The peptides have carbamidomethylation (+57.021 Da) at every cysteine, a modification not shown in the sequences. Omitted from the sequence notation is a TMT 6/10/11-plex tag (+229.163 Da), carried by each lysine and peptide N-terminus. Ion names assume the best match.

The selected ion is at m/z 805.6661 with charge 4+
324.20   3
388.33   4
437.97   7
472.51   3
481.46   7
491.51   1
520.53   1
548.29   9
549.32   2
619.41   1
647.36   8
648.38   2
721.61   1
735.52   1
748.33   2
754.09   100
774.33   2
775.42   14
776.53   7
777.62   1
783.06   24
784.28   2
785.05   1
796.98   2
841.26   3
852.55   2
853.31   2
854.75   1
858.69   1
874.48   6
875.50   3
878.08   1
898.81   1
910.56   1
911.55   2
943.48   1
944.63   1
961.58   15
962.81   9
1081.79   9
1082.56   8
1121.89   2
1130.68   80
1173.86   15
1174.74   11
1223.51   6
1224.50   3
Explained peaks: 1081.79 [y17++]; 754.09 [y18+++ +P]; 1173.86 [y19++ +S]; 783.06 [y19+++]; 548.29 [b4]; 647.36 [b5 +V]; 324.20 [b5++]; 775.42 [b6 +Q]; 388.33 [b6++]; 874.48 [b7 +V]; 961.58 [b8 +S]; 549.32 [b4 isotope]; 648.38 [b5 isotope]; 776.53 [b6 isotope]; 875.50 [b7 isotope]
Potential peptides:
1. GFGGVQVSPPNENVAIHNPFRPWWER (0.90)
PTMs: only the fixed ones | Molecular formula: C146[13C]4H216N41[15N]O38 | Error: -0.4 ppm | Cleavages seen: 6 of 25 | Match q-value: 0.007

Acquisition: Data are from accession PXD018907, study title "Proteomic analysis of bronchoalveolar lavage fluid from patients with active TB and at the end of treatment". The sample originates from Homo sapiens. Exploratory study of the host proteome in bronchoalveolar lavage fluid supernatant from tuberculosis patients, comparing active pretreatment TB cases with clinically cured patients at the end of standard 6-month therapy (one of whom later relapsed). All ten patient samples were multiplexed in a single TMT 10-plex set and fractionated into 10 fractions before LC-MS. The sample: material: bronchoalveolar lavage fluid supernatant; mixed groups: active TB pretreatment and end of treatment in one TMT set; extract: albumin and IgG depleted, C18 StageTip fractionated peptides; fraction: fraction 8. Proteins were subjected to digestion with trypsin. Instrument and fragmentation method: Orbitrap Fusion Lumos, CID. MS2 resolution: low (0.5 m/z tolerance).